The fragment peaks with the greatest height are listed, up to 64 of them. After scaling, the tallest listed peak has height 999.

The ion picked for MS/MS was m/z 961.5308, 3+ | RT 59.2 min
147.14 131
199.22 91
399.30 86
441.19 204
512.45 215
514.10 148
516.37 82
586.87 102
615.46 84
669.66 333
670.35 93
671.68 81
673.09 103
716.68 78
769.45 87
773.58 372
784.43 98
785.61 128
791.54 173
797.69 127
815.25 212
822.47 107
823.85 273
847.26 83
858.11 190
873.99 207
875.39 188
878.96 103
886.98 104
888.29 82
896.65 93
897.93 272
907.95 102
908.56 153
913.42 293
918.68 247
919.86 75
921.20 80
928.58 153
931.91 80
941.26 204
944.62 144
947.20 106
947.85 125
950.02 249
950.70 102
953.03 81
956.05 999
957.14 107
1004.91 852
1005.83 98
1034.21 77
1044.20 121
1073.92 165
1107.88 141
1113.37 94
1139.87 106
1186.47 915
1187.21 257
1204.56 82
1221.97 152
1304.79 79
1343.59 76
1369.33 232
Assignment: TPIEAPEHPPGSFANVVDKVKPGVVAVK
Confidence in the match: very strong
Other contenders: nothing close
Modifications: none | Molecular formula: C132H212N34O38 | Calculated monoisotopic mass: 2881.5702 Da | Precursor error: +0.1 ppm | Bonds covered: 14 of 27 | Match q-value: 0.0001 | Order taken from the database: T1-P2, P6-H8, S12-A14, D18-K19, P22-V27
Fragment matches: {"y1": 147.14, "b2": 199.22, "y4-NH3 or y8 2+": 399.30, "b4": 441.19, "b5": 512.45, "y7 or y13 2+": 669.66, "y20 3+": 670.35, "b14 2+": 716.68, "b15 2+": 773.58, "y8": 797.69, "y25 3+": 858.11, "b8": 875.39, "y17 2+": 878.96, "y9": 896.65, "y18 2+": 907.95, "b18-H2O 2+": 921.20, "y20 2+": 1004.91, "b21 2+": 1107.88, "y11": 1139.87, "y23 2+": 1186.47, "y24 2+": 1221.97}

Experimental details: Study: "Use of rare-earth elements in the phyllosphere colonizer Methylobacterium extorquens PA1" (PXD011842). Sample from Methylorubrum extorquens PA1. Conditions of this sample: strain: PA1; material: bacterial cells. Protease: trypsin. Setup: Orbitrap Fusion, HCD. The fragment scans are low resolution (about ±0.5 m/z).